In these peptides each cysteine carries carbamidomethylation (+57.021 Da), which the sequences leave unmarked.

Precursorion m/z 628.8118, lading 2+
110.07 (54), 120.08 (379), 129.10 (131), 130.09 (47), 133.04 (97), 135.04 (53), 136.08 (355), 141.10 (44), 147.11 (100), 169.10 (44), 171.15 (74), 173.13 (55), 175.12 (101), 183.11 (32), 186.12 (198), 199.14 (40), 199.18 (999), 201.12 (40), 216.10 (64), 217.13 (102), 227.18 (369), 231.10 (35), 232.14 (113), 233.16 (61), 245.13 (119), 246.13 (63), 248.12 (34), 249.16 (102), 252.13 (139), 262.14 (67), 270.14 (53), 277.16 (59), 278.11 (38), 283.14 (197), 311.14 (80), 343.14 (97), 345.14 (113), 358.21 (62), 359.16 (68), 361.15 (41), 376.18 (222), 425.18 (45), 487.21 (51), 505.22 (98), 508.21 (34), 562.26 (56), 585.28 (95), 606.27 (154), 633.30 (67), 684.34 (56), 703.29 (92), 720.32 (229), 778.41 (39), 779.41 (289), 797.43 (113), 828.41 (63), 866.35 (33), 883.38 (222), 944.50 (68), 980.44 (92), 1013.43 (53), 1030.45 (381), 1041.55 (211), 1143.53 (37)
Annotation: 147.11: y1; 262.14: y2; 376.18: y3; 505.22: y4; 606.27: y5; 720.32: y6; 883.38: y7; 1030.45: y8; 1143.53: y9; 227.18: b2; 129.10: y1-H2O; 130.09: y1-NH3; 359.16: y3-NH3; 487.21: y4-H2O; 703.29: y6-NH3; 866.35: y7-NH3; 1013.43: y8-NH3; 199.18: a2; 216.10: NT internal; 231.10: TE internal; 278.11: YN internal; 283.14: FY-CO internal; 311.14: FY internal; 345.14: NTE internal; 425.18: FYN internal; 120.08: Imm-F; 136.08: Imm-Y
Peptide matches:
* IIFYNTENDK, probability 0.99
Elemental formula: C57H85N13O19
Theoretical neutral mass: 1255.6085 Da
Matched intensity: 60%
Order not shown by the fragments: none

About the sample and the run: The study covers Spodoptera frugiperda and Trichoplusia ni. Experimental condition: strain: Sf21; material: cells; extract: tryptic peptides, high pH reversed-phase prefractionated; method: MaxQuant Andromeda peak list, HCD FTMS. Proteins were proteolysed with trypsin. Processing: isotope clusters collapsed and converted to charge 1; other peaks left as measured.